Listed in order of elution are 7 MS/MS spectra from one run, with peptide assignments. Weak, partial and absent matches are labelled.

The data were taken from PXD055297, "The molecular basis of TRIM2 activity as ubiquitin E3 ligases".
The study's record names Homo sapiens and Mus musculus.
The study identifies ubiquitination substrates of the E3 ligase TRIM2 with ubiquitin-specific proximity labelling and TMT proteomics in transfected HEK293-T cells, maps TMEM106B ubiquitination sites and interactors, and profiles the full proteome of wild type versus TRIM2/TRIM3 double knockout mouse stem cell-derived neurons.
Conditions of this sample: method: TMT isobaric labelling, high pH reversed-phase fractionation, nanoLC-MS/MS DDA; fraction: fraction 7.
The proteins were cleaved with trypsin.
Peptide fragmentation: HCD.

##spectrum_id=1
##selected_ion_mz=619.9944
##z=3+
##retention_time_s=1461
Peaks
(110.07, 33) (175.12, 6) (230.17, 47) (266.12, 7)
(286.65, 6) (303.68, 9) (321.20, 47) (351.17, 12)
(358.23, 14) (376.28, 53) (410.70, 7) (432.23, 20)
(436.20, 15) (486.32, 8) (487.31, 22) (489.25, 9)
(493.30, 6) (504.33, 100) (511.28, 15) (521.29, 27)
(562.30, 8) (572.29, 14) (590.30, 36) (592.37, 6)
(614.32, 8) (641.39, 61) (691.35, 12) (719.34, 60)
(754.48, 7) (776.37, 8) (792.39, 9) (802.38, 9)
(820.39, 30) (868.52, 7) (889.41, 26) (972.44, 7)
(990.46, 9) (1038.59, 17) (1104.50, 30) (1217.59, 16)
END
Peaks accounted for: 110.07: imm(H); 230.17: whole tag; 266.12: internal-HQ; 321.20: y3++; 376.28: y1; 432.23: b2; 486.32: y2-H2O; 487.31: y2-NH3; 489.25: b3; 504.33: y2; 511.28: y7-NH3++; 562.30: a4; 572.29: b4-H2O; 590.30: b4; 614.32: p-NH3+++; 641.39: y3; 691.35: a5; 719.34: b5; 754.48: y4; 792.39: a6; 802.38: b6-H2O; 820.39: b6; 868.52: y5; 889.41: b7; 972.44: b8-H2O; 990.46: b8; 1038.59: y7; 1104.50: b9; 1217.59: b10
First choice: (+229.16)-SDGTETS(-18.01)TNLHQK(+229.16)
Reliability: probable
Modifications: a TMT 6/10/11-plex tag on the N-terminus, dehydration on S7 and a TMT 6/10/11-plex tag on K13; Theoretical neutral mass: 1856.9634 Da

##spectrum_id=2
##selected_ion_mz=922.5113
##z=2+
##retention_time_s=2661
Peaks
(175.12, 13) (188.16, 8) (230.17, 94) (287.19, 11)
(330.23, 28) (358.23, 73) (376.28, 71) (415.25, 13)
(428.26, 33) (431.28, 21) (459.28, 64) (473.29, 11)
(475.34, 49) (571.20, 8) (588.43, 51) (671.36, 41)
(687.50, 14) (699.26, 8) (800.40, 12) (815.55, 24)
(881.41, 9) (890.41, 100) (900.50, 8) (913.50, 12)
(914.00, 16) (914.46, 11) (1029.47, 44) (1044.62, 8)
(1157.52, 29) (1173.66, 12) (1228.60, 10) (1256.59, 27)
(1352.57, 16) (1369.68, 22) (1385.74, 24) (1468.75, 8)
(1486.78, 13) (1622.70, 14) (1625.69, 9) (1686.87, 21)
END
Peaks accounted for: 230.17: whole tag; 330.23: a1; 358.23: b1; 376.28: y1; 431.28: a2; 459.28: b2; 475.34: y2; 571.20: internal-PDEND; 588.43: y3; 671.36: b4; 687.50: y4; 699.26: internal-PDENDQ; 800.40: b5; 815.55: y5; 913.50: p-H2O++; 914.00: p-NH3++; 1029.47: b7; 1044.62: y7; 1157.52: b8; 1173.66: y8; 1228.60: a9; 1256.59: b9; 1369.68: b10; 1385.74: y10; 1468.75: b11
First choice: (+229.16)-QTPDENDQVIVK(+229.16)
Reliability: secure
Modifications: a TMT 6/10/11-plex tag on the N-terminus and a TMT 6/10/11-plex tag on K12; Theoretical neutral mass: 1843.0093 Da; Cleavage: one end was not made by the enzyme

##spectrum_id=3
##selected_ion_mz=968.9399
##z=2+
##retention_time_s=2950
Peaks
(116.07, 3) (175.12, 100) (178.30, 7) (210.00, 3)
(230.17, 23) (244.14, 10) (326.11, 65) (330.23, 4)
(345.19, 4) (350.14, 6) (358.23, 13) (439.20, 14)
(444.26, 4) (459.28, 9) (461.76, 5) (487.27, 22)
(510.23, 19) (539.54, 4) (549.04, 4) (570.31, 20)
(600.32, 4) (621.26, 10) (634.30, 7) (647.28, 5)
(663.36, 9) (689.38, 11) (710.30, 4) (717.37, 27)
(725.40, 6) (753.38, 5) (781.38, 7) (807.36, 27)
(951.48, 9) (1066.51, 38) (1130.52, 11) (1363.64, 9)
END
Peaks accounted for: 175.12: y1; 230.17: whole tag; 326.11: y2; 330.23: a1; 350.14: internal-PHD; 358.23: b1; 439.20: y3; 459.28: a2; 487.27: b2; 510.23: y4; 570.31: b3-CH4SO; 621.26: y5-H2O; 634.30: b3; 647.28: internal-PHDPAE; 717.37: b4-CH4SO; 753.38: a4; 781.38: b4; 807.36: y7; 951.48: b6-CH4SO; 1066.51: b7-CH4SO; 1130.52: b7; 1363.64: b10-CH4SO
First choice: (+229.16)-QEM(+15.99)FPHDPAEALC(+47.98)R
Reliability: probable
Modifications: a TMT 6/10/11-plex tag on the N-terminus, oxidation on M3 and trioxidation on C13; Theoretical neutral mass: 1935.8658 Da

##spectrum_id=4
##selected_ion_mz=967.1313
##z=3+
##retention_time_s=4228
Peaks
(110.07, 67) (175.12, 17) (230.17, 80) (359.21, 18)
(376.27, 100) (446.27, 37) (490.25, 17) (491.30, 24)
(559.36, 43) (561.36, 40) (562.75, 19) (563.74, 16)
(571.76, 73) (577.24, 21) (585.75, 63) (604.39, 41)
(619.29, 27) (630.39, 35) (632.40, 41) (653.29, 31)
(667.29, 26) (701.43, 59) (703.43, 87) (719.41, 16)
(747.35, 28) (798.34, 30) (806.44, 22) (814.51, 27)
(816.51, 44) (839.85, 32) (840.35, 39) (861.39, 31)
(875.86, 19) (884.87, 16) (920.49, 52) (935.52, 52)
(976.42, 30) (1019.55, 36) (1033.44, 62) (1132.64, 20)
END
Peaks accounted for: 110.07: imm(H); 230.17: whole tag; 359.21: b1; 376.27: y1; 490.25: b2; 491.30: y2; 577.24: b8-NH3++; 585.75: b8++; 604.39: y3; 619.29: b3; 667.29: b9++; 719.41: y4; 747.35: b4; 798.34: b11++; 806.44: y5; 839.85: b12-H2O++; 840.35: b12-NH3++; 861.39: b5; 875.86: b13-NH3++; 920.49: y6; 976.42: b6; 1019.55: y7; 1033.44: b7; 1132.64: y8
First choice: (+229.16)-EMEQNN(+0.98)GHYFDTAIVNSDLDK(+229.16)
Reliability: secure
Modifications: a TMT 6/10/11-plex tag on the N-terminus, deamidation on N6 and a TMT 6/10/11-plex tag on K21; Theoretical neutral mass: 2898.3747 Da

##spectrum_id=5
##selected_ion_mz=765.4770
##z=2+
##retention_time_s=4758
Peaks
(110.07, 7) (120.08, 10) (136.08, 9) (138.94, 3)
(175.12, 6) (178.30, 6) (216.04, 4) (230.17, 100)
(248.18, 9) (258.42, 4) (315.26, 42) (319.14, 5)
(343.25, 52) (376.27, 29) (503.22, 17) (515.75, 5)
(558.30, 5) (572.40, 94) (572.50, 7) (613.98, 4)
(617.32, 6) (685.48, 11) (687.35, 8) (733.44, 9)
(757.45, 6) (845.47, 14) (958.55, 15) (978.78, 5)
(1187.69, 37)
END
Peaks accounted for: 230.17: whole tag; 315.26: a1; 319.14: internal-W(+3.99)Q; 343.25: b1; 376.27: y1; 503.22: internal-PSW(+3.99)Q; 572.40: y3; 685.48: y4; 845.47: b5; 958.55: b6; 1187.69: y8
First choice: (+229.16)-IPSW(+3.99)QIPVK(+229.16)
Reliability: probable
Modifications: a TMT 6/10/11-plex tag on the N-terminus, oxidation to kynurenine on W4 and a TMT 6/10/11-plex tag on K9; Theoretical neutral mass: 1528.9383 Da

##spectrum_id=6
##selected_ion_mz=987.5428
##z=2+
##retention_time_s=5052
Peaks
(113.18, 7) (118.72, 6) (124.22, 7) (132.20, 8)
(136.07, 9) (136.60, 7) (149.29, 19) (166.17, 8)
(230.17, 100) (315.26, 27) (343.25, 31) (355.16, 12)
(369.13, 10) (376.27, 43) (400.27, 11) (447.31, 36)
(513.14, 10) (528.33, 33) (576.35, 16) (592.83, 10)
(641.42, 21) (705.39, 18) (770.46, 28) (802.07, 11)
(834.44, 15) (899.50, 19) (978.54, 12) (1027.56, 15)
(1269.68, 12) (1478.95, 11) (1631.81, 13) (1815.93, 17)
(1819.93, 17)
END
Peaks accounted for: 230.17: whole tag; 315.26: a1; 343.25: b1; 376.27: y1; 400.27: b2; 447.31: y2; 528.33: b3; 576.35: y3; 641.42: b4; 705.39: y4; 770.46: b5; 834.44: y5; 899.50: b6; 978.54: p-H2O++; 1027.56: b7; 1269.68: b9; 1631.81: y12
First choice: (+229.16)-IGQLEEQLEQ(+0.98)EAK(+229.16)
Reliability: secure
Modifications: a TMT 6/10/11-plex tag on the N-terminus, deamidation on Q10 and a TMT 6/10/11-plex tag on K13; Theoretical neutral mass: 1973.0723 Da

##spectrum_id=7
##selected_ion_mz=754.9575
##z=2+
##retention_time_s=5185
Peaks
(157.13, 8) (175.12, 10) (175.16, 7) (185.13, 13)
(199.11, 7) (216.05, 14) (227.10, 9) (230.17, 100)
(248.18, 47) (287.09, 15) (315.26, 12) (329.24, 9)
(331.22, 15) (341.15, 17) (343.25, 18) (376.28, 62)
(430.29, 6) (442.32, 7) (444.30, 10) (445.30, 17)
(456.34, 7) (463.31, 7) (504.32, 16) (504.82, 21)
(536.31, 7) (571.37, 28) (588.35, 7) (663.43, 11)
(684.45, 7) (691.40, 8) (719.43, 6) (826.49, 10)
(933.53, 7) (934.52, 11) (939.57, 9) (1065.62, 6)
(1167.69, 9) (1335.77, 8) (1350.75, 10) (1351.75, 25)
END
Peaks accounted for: 230.17: whole tag; 331.22: b1; 376.28: y1; 444.30: b2; 588.35: b4; 1065.62: y7
First choice: (+229.16)-TLSGLLEW(+3.99)K(+229.16)
Reliability: uncertain
Next best: (+229.16)-LLNAEYISK(+229.16) (outside chance)
Different peptides fit this precursor.